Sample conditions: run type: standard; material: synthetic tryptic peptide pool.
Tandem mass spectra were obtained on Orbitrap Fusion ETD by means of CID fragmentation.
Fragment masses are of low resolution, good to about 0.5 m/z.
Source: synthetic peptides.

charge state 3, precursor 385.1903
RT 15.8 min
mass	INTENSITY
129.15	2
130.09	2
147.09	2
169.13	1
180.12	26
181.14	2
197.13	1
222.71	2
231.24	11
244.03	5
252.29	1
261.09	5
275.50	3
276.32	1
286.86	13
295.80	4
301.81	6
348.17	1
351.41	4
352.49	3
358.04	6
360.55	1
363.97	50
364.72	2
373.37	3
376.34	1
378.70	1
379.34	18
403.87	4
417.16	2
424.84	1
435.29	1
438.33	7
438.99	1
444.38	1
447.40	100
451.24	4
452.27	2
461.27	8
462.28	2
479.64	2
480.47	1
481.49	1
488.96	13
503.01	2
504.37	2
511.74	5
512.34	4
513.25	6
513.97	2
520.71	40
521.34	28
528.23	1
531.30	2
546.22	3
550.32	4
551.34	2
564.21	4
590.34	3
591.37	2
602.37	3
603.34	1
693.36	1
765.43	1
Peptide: LM(ox)SSEEWKK, 99%
PTMs: oxidation on M2
Molecular formula: C50H80N12O17S
Calculated mass: 1152.5485 Da
Bond coverage: 6 of 8
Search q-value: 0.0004
Fragment assignments:
| m/z | ion |
|---|---|
| 231.24 | y3++ |
| 261.09 | b2 |
| 286.86 | y4-H2O++ |
| 295.80 | y4++ |
| 379.34 | p-H2O+++ |
| 403.87 | y6++ |
| 447.40 | y7++ |
| 461.27 | y3 |
| 462.28 | y3 13C |
| 504.37 | b8++ |
| 520.71 | y8++ |
| 546.22 | b5-H2O |
| 564.21 | b5 |
| 590.34 | y4 |
| 591.37 | y4 13C |